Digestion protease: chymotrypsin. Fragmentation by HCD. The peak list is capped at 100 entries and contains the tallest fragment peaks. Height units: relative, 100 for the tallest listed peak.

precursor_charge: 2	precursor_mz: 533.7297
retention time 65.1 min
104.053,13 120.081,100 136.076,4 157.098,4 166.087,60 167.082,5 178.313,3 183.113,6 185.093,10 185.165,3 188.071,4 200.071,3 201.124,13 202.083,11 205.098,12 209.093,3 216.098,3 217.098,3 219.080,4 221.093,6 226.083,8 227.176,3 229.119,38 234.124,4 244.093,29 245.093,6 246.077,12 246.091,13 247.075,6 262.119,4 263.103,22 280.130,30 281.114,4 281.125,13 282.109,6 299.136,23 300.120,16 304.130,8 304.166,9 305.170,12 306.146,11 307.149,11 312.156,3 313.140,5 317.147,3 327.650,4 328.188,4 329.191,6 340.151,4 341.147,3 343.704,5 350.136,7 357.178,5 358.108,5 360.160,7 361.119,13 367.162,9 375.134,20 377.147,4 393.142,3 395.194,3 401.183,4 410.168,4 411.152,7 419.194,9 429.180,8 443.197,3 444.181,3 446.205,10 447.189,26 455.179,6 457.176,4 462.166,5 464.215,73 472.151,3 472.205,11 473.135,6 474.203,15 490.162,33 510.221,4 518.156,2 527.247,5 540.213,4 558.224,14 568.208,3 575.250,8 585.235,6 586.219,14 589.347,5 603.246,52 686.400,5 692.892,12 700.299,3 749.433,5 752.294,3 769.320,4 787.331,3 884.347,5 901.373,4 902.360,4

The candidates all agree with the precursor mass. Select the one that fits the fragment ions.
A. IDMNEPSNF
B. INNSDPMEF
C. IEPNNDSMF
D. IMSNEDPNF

A, peptide IDMNEPSNF.

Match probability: 0.99
Fragment ions: Imm-M 104.053; Imm-F 120.081; internal PS-CO 157.098; y1 166.087; internal PS-H2O 167.082; internal PS 185.093; a2 201.124; internal SN 202.083; internal NE-CO 216.098; internal DM-CO 219.080; internal NE-H2O 226.083; b2 229.119; internal NE 244.093; internal MN 246.091; internal DM 247.075; y2-H2O 262.119; y2-NH3 263.103; y2 280.130; internal PSN-H2O 281.125; internal PSN 299.136; internal NEP 341.147; y3-NH3 350.136; b3 360.160; internal DMN 361.119; y3 367.162; internal MNE 375.134; y4-H2O 446.205; y4-NH3 447.189; b4-NH3 457.176; y4 464.215; b4 474.203; internal DMNE 490.162; y5-H2O 575.250; b5-H2O 585.235; b5-NH3 586.219; b5 603.246; b6 700.299; b7-H2O 769.320; b7 787.331; b8-NH3 884.347; b8 901.373